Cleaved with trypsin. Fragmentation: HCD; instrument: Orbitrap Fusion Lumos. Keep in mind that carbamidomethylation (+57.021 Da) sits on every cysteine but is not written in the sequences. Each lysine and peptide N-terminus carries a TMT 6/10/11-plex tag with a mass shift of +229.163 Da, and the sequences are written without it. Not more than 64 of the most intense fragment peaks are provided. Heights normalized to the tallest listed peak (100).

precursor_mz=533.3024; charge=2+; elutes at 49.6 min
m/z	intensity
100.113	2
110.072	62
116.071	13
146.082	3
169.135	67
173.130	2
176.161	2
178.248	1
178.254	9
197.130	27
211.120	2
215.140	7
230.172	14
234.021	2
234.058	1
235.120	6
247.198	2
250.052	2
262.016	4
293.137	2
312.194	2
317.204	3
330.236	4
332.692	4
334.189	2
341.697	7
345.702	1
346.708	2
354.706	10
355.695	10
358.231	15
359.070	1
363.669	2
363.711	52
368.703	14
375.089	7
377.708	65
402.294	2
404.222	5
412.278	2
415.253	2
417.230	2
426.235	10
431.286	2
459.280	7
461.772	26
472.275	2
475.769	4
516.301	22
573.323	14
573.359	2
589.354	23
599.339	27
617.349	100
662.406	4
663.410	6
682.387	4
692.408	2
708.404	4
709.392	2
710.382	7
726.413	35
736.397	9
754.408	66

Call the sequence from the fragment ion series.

Taking the precursor at m/z 533.3024 with its charge of 2+, we get a neutral mass of 1064.590 Da.

From a start of water plus a proton (19.018), the y ions read from the C-terminal end:
y1 116.071: +97.053 = P
y2 215.140: +99.069 = V
y3 312.194: +97.054 = P
Between the last y ion and the whole peptide (MH+): 753.40 = an unread stretch

Reading from the N-terminal end, the b series starts at a proton (1.007):
b1 358.231: +357.224 = Q with the terminal +229.16
b2 459.280: +101.049 = T
b3 516.301: +57.021 = G
b4 617.349: +101.048 = T
b5 754.408: +137.059 = H
Step from the last b ion to MH+ less water: 293.18 = a gap, perhaps H + R

The peptide matched here is QTGTHPVP; its mass is calculated as 1064.582 Da.

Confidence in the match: 99%
Assigned peaks: 110.072 is H immonium | 116.071 is y_1 | 197.130 is y_2-H2O | 215.140 is y_2 | 230.172 is intact tag | 235.120 is internal-HP | 312.194 is y_3 | 330.236 is a_1 | 334.189 is internal-HPV | 358.231 is b_1 | 368.703 is b_5-H2O(2+) | 377.708 is b_5(2+) | 417.230 is b_6-H2O(2+) | 426.235 is b_6(2+) | 431.286 is a_2 | 459.280 is b_2 | 475.769 is b_7(2+) | 516.301 is b_3 | 589.354 is a_4 | 599.339 is b_4-H2O | 617.349 is b_4 | 726.413 is a_5 | 736.397 is b_5-H2O | 754.408 is b_5